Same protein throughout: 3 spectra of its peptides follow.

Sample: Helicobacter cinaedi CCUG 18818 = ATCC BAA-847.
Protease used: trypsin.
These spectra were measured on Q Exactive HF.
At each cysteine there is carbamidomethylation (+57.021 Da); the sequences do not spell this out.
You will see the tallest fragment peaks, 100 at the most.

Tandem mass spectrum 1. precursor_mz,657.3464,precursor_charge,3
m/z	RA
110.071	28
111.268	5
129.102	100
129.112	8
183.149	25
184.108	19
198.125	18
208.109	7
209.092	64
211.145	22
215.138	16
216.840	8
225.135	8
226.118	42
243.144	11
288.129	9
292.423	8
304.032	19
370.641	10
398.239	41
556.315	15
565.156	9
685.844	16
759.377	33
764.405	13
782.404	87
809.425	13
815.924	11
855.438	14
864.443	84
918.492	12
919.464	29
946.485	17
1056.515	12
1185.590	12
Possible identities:
  NKPIFSVQHHPEASPGPK (0.99)
Peak identities: 398.24 -> y4 | 556.32 -> y6 | 782.40 -> y8 | 919.46 -> y9 | 1056.52 -> y10 | 685.84 -> y13^2 | 759.38 -> y14^2 | 815.92 -> y15^2 | 864.44 -> y16^2 | 243.14 -> b2 | 129.10 -> y1-H2O | 764.41 -> y8-H2O | 225.14 -> b2-H2O | 226.12 -> b2-NH3 | 855.44 -> b16-NH3^2 | 183.15 -> internal PI-CO | 211.15 -> internal PI | 110.07 -> H immonium

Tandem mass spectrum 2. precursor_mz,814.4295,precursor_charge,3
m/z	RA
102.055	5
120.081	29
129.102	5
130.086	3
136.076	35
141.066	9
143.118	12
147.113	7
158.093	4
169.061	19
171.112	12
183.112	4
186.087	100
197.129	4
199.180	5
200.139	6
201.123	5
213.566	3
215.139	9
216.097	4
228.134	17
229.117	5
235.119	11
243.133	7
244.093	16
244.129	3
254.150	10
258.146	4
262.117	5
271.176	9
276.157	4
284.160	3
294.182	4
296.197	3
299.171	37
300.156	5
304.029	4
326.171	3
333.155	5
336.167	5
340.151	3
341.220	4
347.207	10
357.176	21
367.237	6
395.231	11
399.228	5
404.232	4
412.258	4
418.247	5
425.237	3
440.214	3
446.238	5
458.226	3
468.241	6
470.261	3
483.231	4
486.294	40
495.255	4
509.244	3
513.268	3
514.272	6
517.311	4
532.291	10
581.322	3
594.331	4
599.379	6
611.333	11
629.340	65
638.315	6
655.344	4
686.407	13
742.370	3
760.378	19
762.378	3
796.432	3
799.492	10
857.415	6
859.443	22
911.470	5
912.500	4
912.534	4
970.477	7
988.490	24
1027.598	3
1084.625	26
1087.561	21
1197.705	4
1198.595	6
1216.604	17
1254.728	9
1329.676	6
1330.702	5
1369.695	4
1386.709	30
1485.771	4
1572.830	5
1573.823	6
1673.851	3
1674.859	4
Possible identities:
  ANILNELTSVGLEVEVMPHTFK (0.99)
Peak identities: 147.11 -> y1 | 294.18 -> y2 | 395.23 -> y3 | 532.29 -> y4 | 629.34 -> y5 | 760.38 -> y6 | 859.44 -> y7 | 988.49 -> y8 | 1087.56 -> y9 | 1216.60 -> y10 | 1329.68 -> y11 | 1386.71 -> y12 | 1485.77 -> y13 | 1572.83 -> y14 | 1673.85 -> y15 | 186.09 -> b2 | 299.17 -> b3 | 412.26 -> b4 | 655.34 -> b6 | 129.10 -> y1-H2O | 130.09 -> y1-NH3 | 514.27 -> y4-H2O | 611.33 -> y5-H2O | 742.37 -> y6-H2O | 970.48 -> y8-H2O | 1198.60 -> y10-H2O | 1369.70 -> y12-NH3 | 169.06 -> b2-NH3 | 638.32 -> b6-NH3 | 158.09 -> a2 | 271.18 -> a3 | 197.13 -> internal LT-H2O | 201.12 -> internal EV-CO | 215.14 -> internal LT | 216.10 -> internal NE-CO | 229.12 -> internal EV | 235.12 -> internal PH | 243.13 -> internal EL | 244.09 -> internal NE | 244.13 -> internal SVG | 300.16 -> internal GLE | 336.17 -> internal PHT | 341.22 -> internal NIL | 357.18 -> internal LNE | 458.23 -> internal NELT | 470.26 -> internal ILNE | 483.23 -> internal PHTF | 102.06 -> E immonium | 120.08 -> F immonium | 1573.82 -> y14 iso1 | 1674.86 -> y15 iso1
Further peaks fit a co-eluting peptide: VAGFGIGDIISLPIEK (2+, m/z 814.97): 171.11 -> b2 | 228.13 -> b3 | 276.16 -> y2 | 486.29 -> y4 | 599.38 -> y5 | 686.41 -> y6 | 799.49 -> y7 | 1027.60 -> y9 | 1084.63 -> y10 | 1197.71 -> y11 | 1254.73 -> y12

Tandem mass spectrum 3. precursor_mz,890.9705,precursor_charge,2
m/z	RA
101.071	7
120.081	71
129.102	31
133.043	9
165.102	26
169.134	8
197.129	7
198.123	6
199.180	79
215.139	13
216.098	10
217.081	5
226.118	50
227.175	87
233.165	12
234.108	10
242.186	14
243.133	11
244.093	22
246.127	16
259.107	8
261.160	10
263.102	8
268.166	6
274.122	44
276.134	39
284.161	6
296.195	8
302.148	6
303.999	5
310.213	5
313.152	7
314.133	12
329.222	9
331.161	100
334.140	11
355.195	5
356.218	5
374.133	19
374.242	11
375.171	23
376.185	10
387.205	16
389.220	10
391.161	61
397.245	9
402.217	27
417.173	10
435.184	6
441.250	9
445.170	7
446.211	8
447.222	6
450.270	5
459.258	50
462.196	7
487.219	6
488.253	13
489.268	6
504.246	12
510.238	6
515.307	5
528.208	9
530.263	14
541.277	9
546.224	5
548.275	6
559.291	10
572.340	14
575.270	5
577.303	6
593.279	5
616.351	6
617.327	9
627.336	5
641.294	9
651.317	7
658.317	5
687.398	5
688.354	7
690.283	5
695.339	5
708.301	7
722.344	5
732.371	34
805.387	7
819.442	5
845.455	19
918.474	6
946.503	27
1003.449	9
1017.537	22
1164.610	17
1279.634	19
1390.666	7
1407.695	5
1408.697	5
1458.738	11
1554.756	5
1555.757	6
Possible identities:
  ILFQDFATLCLKPQS (0.99)
Peak identities: 234.11 -> y2 | 331.16 -> y3 | 459.26 -> y4 | 572.34 -> y5 | 732.37 -> y6 | 845.46 -> y7 | 946.50 -> y8 | 1017.54 -> y9 | 1164.61 -> y10 | 1279.63 -> y11 | 1407.70 -> y12 | 1554.76 -> y13 | 227.18 -> b2 | 374.24 -> b3 | 617.33 -> b5 | 216.10 -> y2-H2O | 217.08 -> y2-NH3 | 313.15 -> y3-H2O | 314.13 -> y3-NH3 | 441.25 -> y4-H2O | 1390.67 -> y12-NH3 | 695.34 -> y12-H2O^2 | 918.47 -> b8-H2O | 199.18 -> a2 | 197.13 -> internal TL-H2O | 198.12 -> internal PQ-CO | 215.14 -> internal TL | 226.12 -> internal PQ | 233.17 -> internal LF-CO | 242.19 -> internal LK | 244.09 -> internal QD | 246.13 -> internal LC-CO | 261.16 -> internal LF | 263.10 -> internal DF | 274.12 -> internal LC | 276.13 -> internal FQ | 334.14 -> internal DFA | 375.17 -> internal TLC | 387.21 -> internal LCL | 389.22 -> internal LFQ | 391.16 -> internal FQD | 402.22 -> internal CLK | 435.18 -> internal DFAT | 462.20 -> internal QDFA | 488.25 -> internal TLCL | 504.25 -> internal LFQD | 101.07 -> Q immonium | 120.08 -> F immonium | 133.04 -> C(cam) immonium | 1408.70 -> y12 iso1 | 1555.76 -> y13 iso1

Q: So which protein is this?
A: Carbamoyl phosphate synthase small chain (carA, A0AAI8MKJ3).

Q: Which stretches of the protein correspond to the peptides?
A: ANILNELTSVGLEVEVMPHTFK (202-223), NKPIFSVQHHPEASPGPK (346-363), ILFQDFATLCLKPQS (367-381).

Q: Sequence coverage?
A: Sequence coverage: 55/381 residues, 14%.